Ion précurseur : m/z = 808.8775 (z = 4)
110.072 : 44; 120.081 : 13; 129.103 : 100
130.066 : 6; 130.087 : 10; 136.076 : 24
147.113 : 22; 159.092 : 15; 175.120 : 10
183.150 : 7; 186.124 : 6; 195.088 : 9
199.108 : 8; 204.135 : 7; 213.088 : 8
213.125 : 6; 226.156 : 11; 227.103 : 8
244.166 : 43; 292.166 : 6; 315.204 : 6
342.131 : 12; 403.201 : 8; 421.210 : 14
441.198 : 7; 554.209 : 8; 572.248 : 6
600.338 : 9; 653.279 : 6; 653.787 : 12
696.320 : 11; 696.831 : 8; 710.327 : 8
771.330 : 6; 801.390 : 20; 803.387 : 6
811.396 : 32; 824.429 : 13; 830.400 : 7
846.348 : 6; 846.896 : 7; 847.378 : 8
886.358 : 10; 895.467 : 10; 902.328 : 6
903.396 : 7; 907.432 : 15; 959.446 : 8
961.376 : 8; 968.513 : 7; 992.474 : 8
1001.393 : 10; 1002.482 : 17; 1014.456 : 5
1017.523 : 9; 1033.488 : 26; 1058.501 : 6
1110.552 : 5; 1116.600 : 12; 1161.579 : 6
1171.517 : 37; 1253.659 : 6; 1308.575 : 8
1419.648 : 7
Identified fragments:
147.113 y1 +K
244.166 y2 +P
1033.488 y9
1161.579 y10 +K
801.390 y14(2+)
907.432 y16(2+) +PD
226.156 b2 +KP
771.330 b6
886.358 b7 +D
1014.456 b8 +K
572.248 b9(2+) +E
653.787 b10(2+) +Y
1419.648 b11 +I
710.327 b11(2+)
129.103 y1-18
130.087 y1-17
227.103 b4-17(2+)
342.131 int(PED)
403.201 int(KEY-18)
421.210 int(KEY)
441.198 int(PEDV)
554.209 int(PDPED)
653.279 int(PDPEDV)
136.076 imm Y
159.092 imm W
First choice: KPEDWDDKEYIPDPEDVKPEGYDDIPK 90%
Modified residues: none
Calculated monoisotopic mass: 3231.4772 Da
Precursor mass error: +1.1 ppm
Share of listed intensity explained: 50%
Residues whose order the peaks leave open: K1-P2, E3-D6, P12-D13, P14-V17, P19-I25

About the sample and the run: Protein cleavage by trypsin. How were the ions fragmented? By HCD.